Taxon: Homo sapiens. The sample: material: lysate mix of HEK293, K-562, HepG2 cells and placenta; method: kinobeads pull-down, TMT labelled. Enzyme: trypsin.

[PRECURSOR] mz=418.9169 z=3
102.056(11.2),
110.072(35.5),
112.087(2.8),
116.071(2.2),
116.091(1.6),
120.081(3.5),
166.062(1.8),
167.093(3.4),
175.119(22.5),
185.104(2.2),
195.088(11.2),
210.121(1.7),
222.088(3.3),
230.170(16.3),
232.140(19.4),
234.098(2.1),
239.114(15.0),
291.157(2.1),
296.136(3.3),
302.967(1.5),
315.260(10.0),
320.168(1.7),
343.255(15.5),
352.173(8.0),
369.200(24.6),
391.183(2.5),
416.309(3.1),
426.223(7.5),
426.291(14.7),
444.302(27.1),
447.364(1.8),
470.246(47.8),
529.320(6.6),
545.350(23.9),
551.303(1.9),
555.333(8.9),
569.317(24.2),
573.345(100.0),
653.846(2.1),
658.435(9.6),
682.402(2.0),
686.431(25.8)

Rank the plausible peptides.
[TMT6plex]-LTEIVTHGR
Estimated probability: 99%

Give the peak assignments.
102.056 -> Imm-E | 110.072 -> Imm-H | 112.087 -> Imm-R-NH3 | 167.093 -> HG-CO internal | 175.119 -> y1 | 185.104 -> y3++ | 195.088 -> HG internal | 230.170 -> cleaved tag | 232.140 -> y2 | 239.114 -> TH internal | 296.136 -> THG internal | 315.260 -> a1 | 343.255 -> b1 | 352.173 -> y3-NH3 | 369.200 -> y3 | 416.309 -> a2 | 426.291 -> b2-H2O | 444.302 -> b2 | 470.246 -> y4 | 545.350 -> a3 | 551.303 -> y5-H2O | 555.333 -> b3-H2O | 569.317 -> y5 | 573.345 -> b3 | 658.435 -> a4 | 682.402 -> y6 | 686.431 -> b4

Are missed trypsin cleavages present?
There are none.